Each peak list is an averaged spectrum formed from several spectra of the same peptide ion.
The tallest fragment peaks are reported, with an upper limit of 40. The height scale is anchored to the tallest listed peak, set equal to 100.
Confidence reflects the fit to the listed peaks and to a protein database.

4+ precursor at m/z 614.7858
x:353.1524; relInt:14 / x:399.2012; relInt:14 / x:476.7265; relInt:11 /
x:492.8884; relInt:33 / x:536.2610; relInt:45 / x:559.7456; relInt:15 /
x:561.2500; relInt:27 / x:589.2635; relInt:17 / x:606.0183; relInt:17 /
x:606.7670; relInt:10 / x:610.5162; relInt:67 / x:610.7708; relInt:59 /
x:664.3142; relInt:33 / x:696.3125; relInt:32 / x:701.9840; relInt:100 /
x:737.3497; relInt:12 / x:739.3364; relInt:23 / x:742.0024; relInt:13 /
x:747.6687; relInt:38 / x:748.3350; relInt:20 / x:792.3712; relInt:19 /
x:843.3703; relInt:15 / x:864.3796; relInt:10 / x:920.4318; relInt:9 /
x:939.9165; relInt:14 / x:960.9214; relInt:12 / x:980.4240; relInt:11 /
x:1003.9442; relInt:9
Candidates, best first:
#1 NTHPQHQHHYQQQQQHSHR - 0.99
PTMs: none
Chemical formula: C102H146N42O31
Theoretical neutral mass: 2455.1139 Da
Share of listed intensity explained: 70%
Ions assigned: 353.1524 [b(3)+], 399.2012 [y(3)+], 492.8884 [y(11)+++], 536.2610 [y(4)+], 610.5162 [p-NH3++++], 610.7708 [p-NH3++++ M+1], 664.3142 [y(5)+], 701.9840 [y(16)+++], 747.6687 [y(17)+++], 792.3712 [y(6)+], 843.3703 [b(7)+], 920.4318 [y(7)+], 939.9165 [y(14)++], 960.9214 [b(15)++], 980.4240 [b(8)+], 1003.9442 [y(15)++]

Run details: Species of origin: Zea mays. The data were collected using CID fragmentation.